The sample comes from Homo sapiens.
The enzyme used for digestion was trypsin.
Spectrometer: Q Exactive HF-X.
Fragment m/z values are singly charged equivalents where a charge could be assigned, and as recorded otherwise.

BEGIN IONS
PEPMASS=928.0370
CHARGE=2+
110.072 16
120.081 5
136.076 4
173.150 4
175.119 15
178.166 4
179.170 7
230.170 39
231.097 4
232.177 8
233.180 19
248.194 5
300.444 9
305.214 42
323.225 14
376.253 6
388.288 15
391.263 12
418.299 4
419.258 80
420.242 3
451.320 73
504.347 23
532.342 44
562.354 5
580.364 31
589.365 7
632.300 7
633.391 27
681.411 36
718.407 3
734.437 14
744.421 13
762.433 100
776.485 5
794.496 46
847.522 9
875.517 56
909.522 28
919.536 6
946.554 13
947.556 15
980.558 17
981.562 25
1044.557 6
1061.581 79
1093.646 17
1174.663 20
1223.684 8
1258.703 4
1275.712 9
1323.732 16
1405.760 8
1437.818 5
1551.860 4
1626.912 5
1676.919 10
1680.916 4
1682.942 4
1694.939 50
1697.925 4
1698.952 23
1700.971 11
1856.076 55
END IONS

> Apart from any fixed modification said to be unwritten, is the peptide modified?
Yes, the peptide bears a TMTpro tag on the N-terminus, deamidation on Q10 and a TMTpro tag on K11.

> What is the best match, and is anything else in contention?
1) [TMTpro]-NITEIADLTQ[Deamidated]K[TMTpro] [almost certain]

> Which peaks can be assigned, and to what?
762.433: b4, 419.258: b1, 1061.581: b7, 451.320: y1, 875.517: b5, 794.496: y4, 532.342: b2, 305.214: cleaved tag, 681.411: y3, 580.364: y2, 909.522: y5, 633.391: b3, 504.347: a2, 1174.663: b8, 980.558: y6, 1093.646: y7, 1323.732: y9, 947.556: b6 13C, 734.437: a4, 946.554: b6, 744.421: b4-18, 391.263: a1, 847.522: a5, 1275.712: b9, 1044.557: b7-17, 562.354: y2-18, 776.485: y4-18, 231.097: internal TE